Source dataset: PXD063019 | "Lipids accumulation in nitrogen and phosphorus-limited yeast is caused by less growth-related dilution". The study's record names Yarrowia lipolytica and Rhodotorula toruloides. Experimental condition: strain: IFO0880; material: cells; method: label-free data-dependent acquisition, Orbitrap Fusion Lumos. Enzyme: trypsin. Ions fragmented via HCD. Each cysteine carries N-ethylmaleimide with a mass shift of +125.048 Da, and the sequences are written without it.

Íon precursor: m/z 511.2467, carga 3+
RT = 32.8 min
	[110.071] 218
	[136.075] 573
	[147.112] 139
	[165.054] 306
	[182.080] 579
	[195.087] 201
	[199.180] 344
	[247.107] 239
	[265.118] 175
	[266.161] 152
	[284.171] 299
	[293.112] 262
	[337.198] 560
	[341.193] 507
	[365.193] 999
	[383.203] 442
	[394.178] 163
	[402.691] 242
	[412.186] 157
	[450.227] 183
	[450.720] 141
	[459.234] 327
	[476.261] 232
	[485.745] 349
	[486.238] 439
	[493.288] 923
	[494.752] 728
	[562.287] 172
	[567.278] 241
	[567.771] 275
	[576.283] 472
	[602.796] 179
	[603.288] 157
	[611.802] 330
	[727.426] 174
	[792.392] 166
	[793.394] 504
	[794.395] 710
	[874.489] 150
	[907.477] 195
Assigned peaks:
182.080  y1
402.691  b8++
459.234  b9++
494.752  b10++
576.283  b11++
611.802  b12++
293.112  y2-NH3
394.178  b8-NH3++
450.227  b9-H2O++
450.720  b9-NH3++
485.745  b10-H2O++
486.238  b10-NH3++
567.278  b11-H2O++
567.771  b11-NH3++
602.796  b12-H2O++
603.288  b12-NH3++
195.087  internal-GH
365.193  internal-GGHL
110.071  Imm-H
136.075  Imm-Y
Putative peptide: QLHSSGGHLAYAQY
Match confidence: high
Not ruled out: none found
Modified residues: none
Explained intensity: 52%
Cleavages seen: 6 of 13
Measured neutral mass: 1530.718 Da
Termini: one end was not made by the enzyme